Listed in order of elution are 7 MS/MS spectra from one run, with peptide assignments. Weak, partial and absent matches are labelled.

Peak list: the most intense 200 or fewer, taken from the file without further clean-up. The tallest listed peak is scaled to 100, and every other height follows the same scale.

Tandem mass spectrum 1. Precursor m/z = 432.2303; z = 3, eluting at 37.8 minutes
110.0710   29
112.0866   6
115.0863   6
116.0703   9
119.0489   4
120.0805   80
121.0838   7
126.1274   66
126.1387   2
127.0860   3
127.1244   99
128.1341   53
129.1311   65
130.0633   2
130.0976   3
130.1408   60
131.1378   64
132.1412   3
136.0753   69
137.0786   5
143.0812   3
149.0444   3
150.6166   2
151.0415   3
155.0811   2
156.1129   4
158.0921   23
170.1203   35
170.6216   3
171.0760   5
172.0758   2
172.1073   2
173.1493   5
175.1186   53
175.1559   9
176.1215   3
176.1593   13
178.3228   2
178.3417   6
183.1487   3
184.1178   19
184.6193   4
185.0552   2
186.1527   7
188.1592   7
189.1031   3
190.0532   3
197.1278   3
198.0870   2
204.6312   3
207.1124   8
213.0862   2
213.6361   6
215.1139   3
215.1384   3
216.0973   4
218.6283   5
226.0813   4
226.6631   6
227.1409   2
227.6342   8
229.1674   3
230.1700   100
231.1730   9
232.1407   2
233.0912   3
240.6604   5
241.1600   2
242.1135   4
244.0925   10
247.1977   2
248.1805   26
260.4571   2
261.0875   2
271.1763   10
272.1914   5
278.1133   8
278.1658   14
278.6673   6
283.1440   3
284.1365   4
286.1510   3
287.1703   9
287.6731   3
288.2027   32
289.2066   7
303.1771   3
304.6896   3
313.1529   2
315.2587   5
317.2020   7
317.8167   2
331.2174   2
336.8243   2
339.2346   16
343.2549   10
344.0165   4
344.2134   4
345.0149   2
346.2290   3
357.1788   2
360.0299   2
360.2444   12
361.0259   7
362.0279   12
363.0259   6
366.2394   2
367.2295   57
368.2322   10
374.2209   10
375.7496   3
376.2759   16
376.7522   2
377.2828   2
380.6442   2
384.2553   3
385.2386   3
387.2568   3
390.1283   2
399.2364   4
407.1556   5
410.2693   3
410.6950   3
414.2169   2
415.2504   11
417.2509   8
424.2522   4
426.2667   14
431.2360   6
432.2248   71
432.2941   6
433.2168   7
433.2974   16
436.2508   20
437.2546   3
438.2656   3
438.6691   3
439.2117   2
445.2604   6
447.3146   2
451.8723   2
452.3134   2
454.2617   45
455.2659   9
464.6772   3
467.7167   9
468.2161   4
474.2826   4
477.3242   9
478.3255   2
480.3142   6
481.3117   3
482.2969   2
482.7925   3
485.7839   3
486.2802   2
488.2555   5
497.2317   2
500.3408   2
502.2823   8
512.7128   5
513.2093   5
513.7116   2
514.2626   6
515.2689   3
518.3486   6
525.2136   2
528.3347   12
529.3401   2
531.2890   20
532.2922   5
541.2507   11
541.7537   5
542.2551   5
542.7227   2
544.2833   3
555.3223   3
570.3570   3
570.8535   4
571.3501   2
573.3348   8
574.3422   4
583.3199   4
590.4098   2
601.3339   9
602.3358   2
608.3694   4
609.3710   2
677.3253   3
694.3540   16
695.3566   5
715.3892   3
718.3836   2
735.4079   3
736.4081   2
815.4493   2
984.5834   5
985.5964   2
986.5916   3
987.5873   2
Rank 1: [TMT6plex]-HSFYNELR (prob. 99%)
Assignments:
m/z 110.0710: immonium H
m/z 112.0866: immonium R-NH3
m/z 120.0805: immonium F
m/z 121.0838: immonium F 13C
m/z 126.1274: tag reporter
m/z 127.1244: tag reporter
m/z 128.1341: tag reporter
m/z 129.1311: tag reporter
m/z 130.1408: tag reporter
m/z 131.1378: tag reporter
m/z 132.1412: tag reporter 13C
m/z 136.0753: immonium Y
m/z 137.0786: immonium Y 13C
m/z 158.0921: y1-NH3+
m/z 175.1186: y1+
m/z 176.1215: y1+ 13C
m/z 184.1178: b1++
m/z 184.6193: b1++ 13C
m/z 216.0973: internal NE-CO
m/z 218.6283: b2-H2O++
m/z 226.0813: internal NE-H2O
m/z 227.6342: b2++
m/z 230.1700: intact tag
m/z 231.1730: intact tag 13C
m/z 244.0925: internal NE
m/z 271.1763: y2-NH3+
m/z 278.1133: internal YN
m/z 288.2027: y2+
m/z 289.2066: y2+ 13C
m/z 339.2346: a1+
m/z 357.1788: internal NEL
m/z 367.2295: b1+
m/z 368.2322: b1+ 13C
m/z 399.2364: y3-H2O+
m/z 407.1556: internal YNE
m/z 417.2509: y3+
m/z 426.2667: a2+
m/z 436.2508: b2-H2O+
m/z 437.2546: b2-H2O+ 13C
m/z 454.2617: b2+
m/z 455.2659: b2+ 13C
m/z 514.2626: y4-NH3+
m/z 515.2689: y4-NH3+ 13C
m/z 531.2890: y4+
m/z 532.2922: y4+ 13C
m/z 573.3348: a3+
m/z 574.3422: a3+ 13C
m/z 583.3199: b3-H2O+
m/z 601.3339: b3+
m/z 602.3358: b3+ 13C
m/z 677.3253: y5-NH3+
m/z 694.3540: y5+
m/z 695.3566: y5+ 13C

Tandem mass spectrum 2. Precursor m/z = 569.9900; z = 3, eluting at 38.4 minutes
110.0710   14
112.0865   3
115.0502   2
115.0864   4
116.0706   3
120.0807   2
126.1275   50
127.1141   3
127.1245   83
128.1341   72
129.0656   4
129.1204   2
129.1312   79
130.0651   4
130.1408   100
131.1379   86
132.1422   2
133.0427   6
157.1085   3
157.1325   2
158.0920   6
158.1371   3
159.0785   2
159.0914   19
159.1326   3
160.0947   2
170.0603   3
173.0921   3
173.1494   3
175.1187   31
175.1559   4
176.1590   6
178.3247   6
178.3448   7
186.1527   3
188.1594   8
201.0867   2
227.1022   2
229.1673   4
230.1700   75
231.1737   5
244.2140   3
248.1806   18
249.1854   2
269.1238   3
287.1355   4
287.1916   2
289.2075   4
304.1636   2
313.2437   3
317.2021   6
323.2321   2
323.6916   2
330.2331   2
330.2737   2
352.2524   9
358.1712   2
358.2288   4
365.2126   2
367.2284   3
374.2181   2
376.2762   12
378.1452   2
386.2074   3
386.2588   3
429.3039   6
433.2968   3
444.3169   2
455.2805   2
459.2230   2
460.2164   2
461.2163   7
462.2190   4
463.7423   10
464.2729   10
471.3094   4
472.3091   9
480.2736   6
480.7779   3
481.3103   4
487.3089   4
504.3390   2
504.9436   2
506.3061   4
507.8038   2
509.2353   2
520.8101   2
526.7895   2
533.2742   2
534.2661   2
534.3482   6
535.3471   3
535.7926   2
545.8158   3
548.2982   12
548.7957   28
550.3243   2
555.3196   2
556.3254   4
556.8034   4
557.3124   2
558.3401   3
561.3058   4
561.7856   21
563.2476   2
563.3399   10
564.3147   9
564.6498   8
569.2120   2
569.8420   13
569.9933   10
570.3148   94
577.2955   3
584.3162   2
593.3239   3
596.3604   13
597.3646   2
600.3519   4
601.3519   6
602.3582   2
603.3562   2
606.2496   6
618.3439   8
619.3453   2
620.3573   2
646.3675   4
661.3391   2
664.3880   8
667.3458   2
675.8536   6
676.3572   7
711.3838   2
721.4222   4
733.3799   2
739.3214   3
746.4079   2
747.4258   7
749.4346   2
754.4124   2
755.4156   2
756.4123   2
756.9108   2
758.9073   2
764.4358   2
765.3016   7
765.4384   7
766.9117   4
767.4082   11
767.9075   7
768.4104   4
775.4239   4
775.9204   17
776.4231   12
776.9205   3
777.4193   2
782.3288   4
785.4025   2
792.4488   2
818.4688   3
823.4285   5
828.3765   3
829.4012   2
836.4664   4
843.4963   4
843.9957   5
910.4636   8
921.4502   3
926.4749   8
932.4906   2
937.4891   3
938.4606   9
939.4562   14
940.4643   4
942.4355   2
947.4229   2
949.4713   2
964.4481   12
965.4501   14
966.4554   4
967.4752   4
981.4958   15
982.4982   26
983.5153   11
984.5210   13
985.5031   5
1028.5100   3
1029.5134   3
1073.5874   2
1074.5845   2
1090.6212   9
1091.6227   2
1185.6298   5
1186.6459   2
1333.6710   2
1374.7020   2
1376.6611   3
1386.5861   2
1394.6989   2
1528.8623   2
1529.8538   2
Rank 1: [TMT6plex]-HRPELIDYGK[TMT6plex] plus a sodium ion in place of a proton (+21.982 Da), site not determined (prob. 35%)
Assignments:
m/z 110.0710: immonium H
m/z 112.0865: immonium R-NH3
m/z 126.1275: tag reporter
m/z 127.1245: tag reporter
m/z 128.1341: tag reporter
m/z 129.1312: tag reporter
m/z 130.1408: tag reporter
m/z 131.1379: tag reporter
m/z 132.1422: tag reporter 13C
m/z 230.1700: intact tag
m/z 231.1737: intact tag 13C
m/z 367.2284: b1+
m/z 376.2762: y1+
m/z 433.2968: y2+
m/z 480.2736: y6++
m/z 480.7779: y6++ 13C
m/z 506.3061: b2-NH3+
m/z 535.7926: y7-H2O++
m/z 548.2982: b7-NH3++
m/z 556.8034: b7++
m/z 564.3147: precursor-NH3+++
m/z 564.6498: precursor-NH3+++ 13C
m/z 569.9933: precursor+++
m/z 584.3162: y8-H2O++
m/z 593.3239: y8++
m/z 596.3604: y3+
m/z 597.3646: y3+ 13C
m/z 603.3562: b3-NH3+
m/z 733.3799: y4+
m/z 749.4346: b4+
m/z 1185.6298: y8+

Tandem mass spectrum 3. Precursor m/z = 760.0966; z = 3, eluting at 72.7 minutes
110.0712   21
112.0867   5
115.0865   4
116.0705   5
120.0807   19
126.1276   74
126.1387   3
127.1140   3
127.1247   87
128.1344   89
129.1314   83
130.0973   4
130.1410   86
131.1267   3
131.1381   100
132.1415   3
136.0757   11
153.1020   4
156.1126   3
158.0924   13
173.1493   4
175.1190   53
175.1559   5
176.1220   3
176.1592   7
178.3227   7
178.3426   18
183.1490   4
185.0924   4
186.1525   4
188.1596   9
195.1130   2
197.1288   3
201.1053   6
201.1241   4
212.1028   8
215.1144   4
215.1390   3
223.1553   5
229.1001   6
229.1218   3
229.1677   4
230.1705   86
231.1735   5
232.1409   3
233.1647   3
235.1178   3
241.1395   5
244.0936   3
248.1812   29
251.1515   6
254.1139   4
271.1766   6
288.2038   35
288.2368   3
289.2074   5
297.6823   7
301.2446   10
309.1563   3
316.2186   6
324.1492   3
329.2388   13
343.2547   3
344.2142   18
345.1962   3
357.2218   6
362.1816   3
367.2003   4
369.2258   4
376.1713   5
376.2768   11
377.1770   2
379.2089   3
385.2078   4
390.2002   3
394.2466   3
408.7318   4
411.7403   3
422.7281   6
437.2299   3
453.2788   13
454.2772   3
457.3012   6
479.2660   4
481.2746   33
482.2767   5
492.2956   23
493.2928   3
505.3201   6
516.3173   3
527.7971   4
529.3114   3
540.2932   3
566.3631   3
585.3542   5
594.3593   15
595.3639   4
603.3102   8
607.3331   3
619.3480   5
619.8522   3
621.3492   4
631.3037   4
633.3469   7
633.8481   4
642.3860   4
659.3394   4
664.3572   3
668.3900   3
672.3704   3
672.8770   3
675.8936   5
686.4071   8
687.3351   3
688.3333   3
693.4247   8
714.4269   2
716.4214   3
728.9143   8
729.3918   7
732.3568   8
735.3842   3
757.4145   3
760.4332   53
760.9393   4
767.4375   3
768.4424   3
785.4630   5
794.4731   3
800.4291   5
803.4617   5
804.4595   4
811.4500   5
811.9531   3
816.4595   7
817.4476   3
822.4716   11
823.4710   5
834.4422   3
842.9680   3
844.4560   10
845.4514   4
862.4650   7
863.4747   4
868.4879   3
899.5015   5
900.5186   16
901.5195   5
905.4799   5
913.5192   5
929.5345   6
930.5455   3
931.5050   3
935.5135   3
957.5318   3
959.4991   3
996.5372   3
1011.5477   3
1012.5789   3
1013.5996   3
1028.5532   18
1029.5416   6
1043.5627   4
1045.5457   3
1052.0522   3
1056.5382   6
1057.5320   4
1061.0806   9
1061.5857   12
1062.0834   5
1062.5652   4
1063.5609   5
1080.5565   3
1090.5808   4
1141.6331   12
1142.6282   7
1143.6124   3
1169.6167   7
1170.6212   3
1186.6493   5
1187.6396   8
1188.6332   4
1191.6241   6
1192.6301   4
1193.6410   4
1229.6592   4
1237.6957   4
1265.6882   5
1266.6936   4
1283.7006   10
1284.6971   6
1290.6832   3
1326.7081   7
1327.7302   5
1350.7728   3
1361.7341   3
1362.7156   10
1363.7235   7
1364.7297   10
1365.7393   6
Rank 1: [TMT6plex]-NHLVEIPPNLPSSLVELR with a sodium ion in place of a proton (+21.982 Da) (unlocalised) (prob. 90%)
Assignments:
m/z 110.0712: immonium H
m/z 112.0867: immonium R-NH3
m/z 126.1276: tag reporter
m/z 127.1247: tag reporter
m/z 128.1344: tag reporter
m/z 129.1314: tag reporter
m/z 130.1410: tag reporter
m/z 131.1381: tag reporter
m/z 132.1415: tag reporter 13C
m/z 158.0924: y1-NH3+
m/z 175.1190: y1+
m/z 176.1220: y1+ 13C
m/z 230.1705: intact tag
m/z 231.1735: intact tag 13C
m/z 241.1395: b2++
m/z 271.1766: y2-NH3+
m/z 288.2038: y2+
m/z 289.2074: y2+ 13C
m/z 297.6823: b3++
m/z 309.1563: internal PPN
m/z 316.2186: a1+
m/z 344.2142: b1+
m/z 385.2078: internal LPSS
m/z 422.7281: b5++
m/z 453.2788: a2+
m/z 479.2660: b6++
m/z 481.2746: b2+
m/z 482.2767: b2+ 13C
m/z 516.3173: y4+
m/z 527.7971: b7++
m/z 566.3631: a3+
m/z 594.3593: b3+
m/z 595.3639: b3+ 13C
m/z 633.3469: b9++
m/z 633.8481: b9++ 13C
m/z 693.4247: b4+
m/z 716.4214: y6+
m/z 785.4630: y7-H2O+
m/z 803.4617: y7+
m/z 804.4595: y7+ 13C
m/z 816.4595: a5+
m/z 834.4422: y15-NH3++
m/z 842.9680: y15++
m/z 844.4560: b5+
m/z 899.5015: y16++
m/z 900.5186: y8+
m/z 901.5195: y8+ 13C
m/z 929.5345: a6+
m/z 930.5455: a6+ 13C
m/z 957.5318: b6+
m/z 1013.5996: y9+
m/z 1237.6957: a9+
m/z 1265.6882: b9+
m/z 1266.6936: b9+ 13C
m/z 1361.7341: b10-NH3+

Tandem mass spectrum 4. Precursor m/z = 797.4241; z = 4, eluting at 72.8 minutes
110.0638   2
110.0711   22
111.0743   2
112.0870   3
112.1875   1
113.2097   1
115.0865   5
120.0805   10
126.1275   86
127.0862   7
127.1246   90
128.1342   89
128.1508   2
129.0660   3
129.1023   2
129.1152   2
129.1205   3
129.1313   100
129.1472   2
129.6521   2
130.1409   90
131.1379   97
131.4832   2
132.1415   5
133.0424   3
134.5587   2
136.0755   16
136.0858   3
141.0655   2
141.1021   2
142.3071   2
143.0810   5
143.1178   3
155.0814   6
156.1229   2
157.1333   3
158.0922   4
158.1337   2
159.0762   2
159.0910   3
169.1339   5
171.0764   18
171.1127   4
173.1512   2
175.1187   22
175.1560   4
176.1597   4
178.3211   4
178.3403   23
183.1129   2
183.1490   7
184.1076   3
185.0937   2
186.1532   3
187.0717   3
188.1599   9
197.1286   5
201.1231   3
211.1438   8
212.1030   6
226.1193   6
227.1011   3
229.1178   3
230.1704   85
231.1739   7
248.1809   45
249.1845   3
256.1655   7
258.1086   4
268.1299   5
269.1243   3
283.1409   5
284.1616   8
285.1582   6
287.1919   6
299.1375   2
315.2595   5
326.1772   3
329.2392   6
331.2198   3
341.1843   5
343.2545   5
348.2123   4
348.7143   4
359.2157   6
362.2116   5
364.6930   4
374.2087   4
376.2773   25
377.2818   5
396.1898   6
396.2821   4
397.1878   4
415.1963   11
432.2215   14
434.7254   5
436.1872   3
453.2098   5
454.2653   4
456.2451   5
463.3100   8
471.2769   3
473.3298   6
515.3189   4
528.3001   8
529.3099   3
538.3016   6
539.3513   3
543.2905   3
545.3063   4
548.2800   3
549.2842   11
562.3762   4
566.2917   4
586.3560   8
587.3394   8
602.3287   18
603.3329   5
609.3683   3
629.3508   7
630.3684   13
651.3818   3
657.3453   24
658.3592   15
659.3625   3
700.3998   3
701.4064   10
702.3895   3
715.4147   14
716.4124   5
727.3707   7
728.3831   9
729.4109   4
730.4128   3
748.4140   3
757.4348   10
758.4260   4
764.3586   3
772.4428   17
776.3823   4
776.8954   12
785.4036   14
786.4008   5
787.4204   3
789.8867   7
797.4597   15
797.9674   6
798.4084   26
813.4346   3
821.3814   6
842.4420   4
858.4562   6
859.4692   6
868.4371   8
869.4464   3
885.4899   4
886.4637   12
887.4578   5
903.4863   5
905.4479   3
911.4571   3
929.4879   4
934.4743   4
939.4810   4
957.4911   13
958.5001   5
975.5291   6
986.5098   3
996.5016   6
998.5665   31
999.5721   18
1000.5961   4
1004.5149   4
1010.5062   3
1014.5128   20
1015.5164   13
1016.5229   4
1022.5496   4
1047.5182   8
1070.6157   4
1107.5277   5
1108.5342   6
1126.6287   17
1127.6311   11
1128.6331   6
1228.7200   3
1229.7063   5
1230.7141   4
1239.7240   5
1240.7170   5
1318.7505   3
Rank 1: [TMT6plex]-GPSGEAGTAGPP[Oxidation]GTP[Oxidation]GPQGLLGAP[Oxidation]GILGLP[Oxidation]GSR (prob. 60%)
Assignments:
m/z 112.0870: immonium R-NH3
m/z 126.1275: tag reporter
m/z 127.1246: tag reporter
m/z 128.1342: tag reporter
m/z 129.1152: immonium R
m/z 129.1313: tag reporter
m/z 130.1409: tag reporter
m/z 131.1379: tag reporter
m/z 132.1415: tag reporter 13C
m/z 158.0922: y1-NH3+
m/z 175.1187: y1+
m/z 226.1193: internal AGP
m/z 230.1704: intact tag
m/z 231.1739: intact tag 13C
m/z 258.1086: internal GEA
m/z 268.1299: internal GPP[Oxidation]
m/z 283.1409: internal GPQ
m/z 284.1616: internal P[Oxidation]GI
m/z 287.1919: b1+
m/z 299.1375: internal GAP[Oxidation]G
m/z 341.1843: internal GLP[Oxidation]G
m/z 396.1898: internal P[Oxidation]GPQ
m/z 415.1963: y4-NH3+
m/z 432.2215: y4+
m/z 453.2098: internal P[Oxidation]GPQG
m/z 454.2653: internal P[Oxidation]GILG
m/z 471.2769: b3+
m/z 528.3001: b4+
m/z 545.3063: y5+
m/z 602.3287: y6+
m/z 603.3329: y6+ 13C
m/z 629.3508: a5+
m/z 657.3453: b5+
m/z 715.4147: y7+
m/z 716.4124: y7+ 13C
m/z 728.3831: b6+
m/z 785.4036: b7+
m/z 786.4008: b7+ 13C
m/z 868.4371: b8-H2O+
m/z 869.4464: b8-H2O+ 13C
m/z 939.4810: b9-H2O+
m/z 957.4911: b9+
m/z 958.5001: b9+ 13C
m/z 986.5098: a10+
m/z 996.5016: b10-H2O+
m/z 998.5665: y10+
m/z 999.5721: y10+ 13C
m/z 1014.5128: b10+
m/z 1015.5164: b10+ 13C
m/z 1016.5229: b10+ 13C2
m/z 1126.6287: y12+
m/z 1127.6311: y12+ 13C
m/z 1128.6331: y12+ 13C2
m/z 1239.7240: y13+
m/z 1240.7170: y13+ 13C

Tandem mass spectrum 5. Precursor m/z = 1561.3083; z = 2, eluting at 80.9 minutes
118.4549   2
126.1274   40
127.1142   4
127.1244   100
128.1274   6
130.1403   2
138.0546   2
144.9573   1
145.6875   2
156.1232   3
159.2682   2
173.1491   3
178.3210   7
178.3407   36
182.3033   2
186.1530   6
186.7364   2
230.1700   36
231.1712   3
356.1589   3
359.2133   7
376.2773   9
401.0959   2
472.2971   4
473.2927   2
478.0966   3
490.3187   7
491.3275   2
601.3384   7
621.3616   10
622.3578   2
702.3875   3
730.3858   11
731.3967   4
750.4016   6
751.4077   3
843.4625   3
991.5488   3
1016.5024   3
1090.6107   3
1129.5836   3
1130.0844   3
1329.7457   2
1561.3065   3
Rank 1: [TMT6plex]-ELEEISERLEEAGGATSVQIEMNK[TMT6plex] picked at isotope +1 (prob. 99%)
Assignments:
m/z 126.1274: tag reporter
m/z 127.1244: tag reporter
m/z 128.1274: tag reporter
m/z 130.1403: tag reporter
m/z 230.1700: intact tag
m/z 231.1712: intact tag 13C
m/z 359.2133: b1+
m/z 376.2773: y1+
m/z 472.2971: b2+
m/z 473.2927: y2-NH3+
m/z 490.3187: y2+
m/z 601.3384: b3+
m/z 621.3616: y3+
m/z 702.3875: a4+
m/z 730.3858: b4+
m/z 750.4016: y4+
m/z 751.4077: y4+ 13C
m/z 843.4625: b5+
m/z 991.5488: y6+
m/z 1090.6107: y7+
m/z 1129.5836: b19++
m/z 1130.0844: b19++ 13C

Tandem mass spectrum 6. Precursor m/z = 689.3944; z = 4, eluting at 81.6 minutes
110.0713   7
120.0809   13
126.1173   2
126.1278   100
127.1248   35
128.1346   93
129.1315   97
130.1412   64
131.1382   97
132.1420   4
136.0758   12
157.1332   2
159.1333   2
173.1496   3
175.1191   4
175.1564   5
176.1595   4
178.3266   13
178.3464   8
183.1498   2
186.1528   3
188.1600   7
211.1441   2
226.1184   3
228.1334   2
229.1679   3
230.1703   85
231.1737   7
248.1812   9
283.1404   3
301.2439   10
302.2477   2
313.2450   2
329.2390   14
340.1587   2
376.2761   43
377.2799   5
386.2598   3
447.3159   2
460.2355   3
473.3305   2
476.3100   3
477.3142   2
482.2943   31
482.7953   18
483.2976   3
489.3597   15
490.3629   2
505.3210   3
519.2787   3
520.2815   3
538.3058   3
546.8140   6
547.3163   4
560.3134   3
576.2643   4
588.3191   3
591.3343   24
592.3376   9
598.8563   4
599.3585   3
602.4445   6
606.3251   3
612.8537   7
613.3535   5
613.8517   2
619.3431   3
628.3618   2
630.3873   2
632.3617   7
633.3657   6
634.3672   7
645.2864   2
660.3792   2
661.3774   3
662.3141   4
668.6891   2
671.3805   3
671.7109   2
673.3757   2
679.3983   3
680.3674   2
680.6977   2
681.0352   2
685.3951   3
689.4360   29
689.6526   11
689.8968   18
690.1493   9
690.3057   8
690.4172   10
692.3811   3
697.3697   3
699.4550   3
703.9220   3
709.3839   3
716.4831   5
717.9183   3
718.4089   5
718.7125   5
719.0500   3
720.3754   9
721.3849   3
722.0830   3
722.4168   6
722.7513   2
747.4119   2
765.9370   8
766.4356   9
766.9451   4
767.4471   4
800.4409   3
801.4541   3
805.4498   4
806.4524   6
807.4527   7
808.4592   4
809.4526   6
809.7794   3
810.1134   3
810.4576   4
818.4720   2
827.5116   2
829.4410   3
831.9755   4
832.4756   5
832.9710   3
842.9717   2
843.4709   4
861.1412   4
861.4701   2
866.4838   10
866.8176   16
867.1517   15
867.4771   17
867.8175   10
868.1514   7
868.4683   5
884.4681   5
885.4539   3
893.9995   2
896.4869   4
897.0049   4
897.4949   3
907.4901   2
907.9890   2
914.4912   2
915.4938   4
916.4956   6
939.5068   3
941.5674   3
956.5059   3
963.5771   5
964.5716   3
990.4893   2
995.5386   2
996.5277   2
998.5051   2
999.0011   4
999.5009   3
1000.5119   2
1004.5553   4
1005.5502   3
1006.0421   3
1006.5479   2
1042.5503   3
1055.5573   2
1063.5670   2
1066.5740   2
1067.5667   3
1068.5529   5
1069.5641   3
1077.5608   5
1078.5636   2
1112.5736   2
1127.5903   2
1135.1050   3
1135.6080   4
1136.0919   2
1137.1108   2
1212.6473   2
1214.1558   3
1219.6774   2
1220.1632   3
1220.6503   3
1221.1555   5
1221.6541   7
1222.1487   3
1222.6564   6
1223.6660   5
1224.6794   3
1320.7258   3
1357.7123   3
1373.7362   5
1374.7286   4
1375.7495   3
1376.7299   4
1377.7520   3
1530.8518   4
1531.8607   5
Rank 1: unknown

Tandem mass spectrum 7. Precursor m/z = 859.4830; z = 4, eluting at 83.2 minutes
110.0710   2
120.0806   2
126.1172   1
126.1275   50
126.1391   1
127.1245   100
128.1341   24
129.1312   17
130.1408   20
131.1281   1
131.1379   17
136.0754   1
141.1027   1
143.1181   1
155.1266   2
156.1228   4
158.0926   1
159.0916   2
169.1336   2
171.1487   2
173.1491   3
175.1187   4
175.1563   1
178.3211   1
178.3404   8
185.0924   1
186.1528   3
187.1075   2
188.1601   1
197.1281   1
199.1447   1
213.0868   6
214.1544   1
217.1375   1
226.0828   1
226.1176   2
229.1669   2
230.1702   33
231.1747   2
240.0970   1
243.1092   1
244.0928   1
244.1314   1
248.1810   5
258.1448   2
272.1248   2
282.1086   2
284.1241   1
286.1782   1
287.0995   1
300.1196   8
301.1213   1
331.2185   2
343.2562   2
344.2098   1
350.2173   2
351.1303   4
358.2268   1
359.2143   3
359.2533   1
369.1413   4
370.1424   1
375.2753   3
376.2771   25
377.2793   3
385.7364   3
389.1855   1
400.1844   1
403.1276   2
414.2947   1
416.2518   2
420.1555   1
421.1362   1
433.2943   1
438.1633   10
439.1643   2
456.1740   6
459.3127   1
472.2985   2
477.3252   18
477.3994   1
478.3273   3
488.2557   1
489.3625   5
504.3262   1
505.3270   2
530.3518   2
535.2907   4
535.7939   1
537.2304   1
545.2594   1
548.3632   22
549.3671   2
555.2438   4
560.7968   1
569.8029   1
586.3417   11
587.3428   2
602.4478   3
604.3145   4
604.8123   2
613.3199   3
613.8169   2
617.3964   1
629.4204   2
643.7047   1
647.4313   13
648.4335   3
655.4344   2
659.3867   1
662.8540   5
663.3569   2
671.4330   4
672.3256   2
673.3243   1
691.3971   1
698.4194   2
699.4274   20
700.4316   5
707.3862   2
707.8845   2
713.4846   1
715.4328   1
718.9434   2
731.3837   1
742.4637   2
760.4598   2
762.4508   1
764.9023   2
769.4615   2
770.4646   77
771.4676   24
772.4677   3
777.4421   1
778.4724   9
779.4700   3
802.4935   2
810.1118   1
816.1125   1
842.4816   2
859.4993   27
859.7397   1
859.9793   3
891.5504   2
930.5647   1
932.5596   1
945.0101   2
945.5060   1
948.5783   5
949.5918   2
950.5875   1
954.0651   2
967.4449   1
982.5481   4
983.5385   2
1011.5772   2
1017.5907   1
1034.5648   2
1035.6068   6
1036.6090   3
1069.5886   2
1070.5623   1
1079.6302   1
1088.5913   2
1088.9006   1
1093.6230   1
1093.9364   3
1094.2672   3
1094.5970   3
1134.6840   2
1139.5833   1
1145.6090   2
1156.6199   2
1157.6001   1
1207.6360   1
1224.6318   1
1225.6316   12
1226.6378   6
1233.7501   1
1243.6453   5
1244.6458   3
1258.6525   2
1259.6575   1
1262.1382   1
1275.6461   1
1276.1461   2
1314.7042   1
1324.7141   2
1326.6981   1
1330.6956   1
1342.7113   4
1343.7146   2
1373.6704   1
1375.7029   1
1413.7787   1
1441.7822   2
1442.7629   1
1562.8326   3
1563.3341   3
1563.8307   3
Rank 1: [TMT6plex]-EK[TMT6plex]SEFK[TMT6plex]LELDDVTSNMEQIIK[TMT6plex] with a sodium ion in place of a proton (+21.982 Da); the site is not settled (prob. 40%)
Assignments:
m/z 120.0806: immonium F
m/z 126.1172: tag reporter
m/z 126.1275: tag reporter
m/z 127.1245: tag reporter
m/z 128.1341: tag reporter
m/z 129.1312: tag reporter
m/z 130.1408: tag reporter
m/z 131.1379: tag reporter
m/z 230.1702: intact tag
m/z 231.1747: intact tag 13C
m/z 331.2185: a1+
m/z 359.2143: b1+
m/z 359.2533: y1-NH3+
m/z 376.2771: y1+
m/z 377.2793: y1+ 13C
m/z 489.3625: y2+
m/z 602.4478: y3+
m/z 707.3862: y10++
m/z 707.8845: y10++ 13C
m/z 713.4846: y4-NH3+
m/z 718.9434: b6++
m/z 764.9023: y11++
m/z 932.5596: b4+
m/z 954.0651: b10++
m/z 1011.5772: b11++
m/z 1314.7042: y9+
m/z 1413.7787: y10+

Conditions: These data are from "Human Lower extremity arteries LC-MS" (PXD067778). Source species: Homo sapiens. The study screens proteins in lower extremity arteries from patients with type 2 diabetes and from non-diabetic controls to find therapeutic targets for diabetic vascular complications. Three diabetic and three control artery samples, obtained at amputation, were labelled with a 6-plex TMT and measured together in repeated injections. Lower extremity artery tissue from amputations; proteins digested and TMT6-labelled, pooled, analysed by LC-MS/MS on a TripleTOF 5600 with a 95 min gradient, two repeat injections. The sample: material: lower extremity artery. The digestion used trypsin. Spectra from TripleTOF 5600, fragmentation method HCD.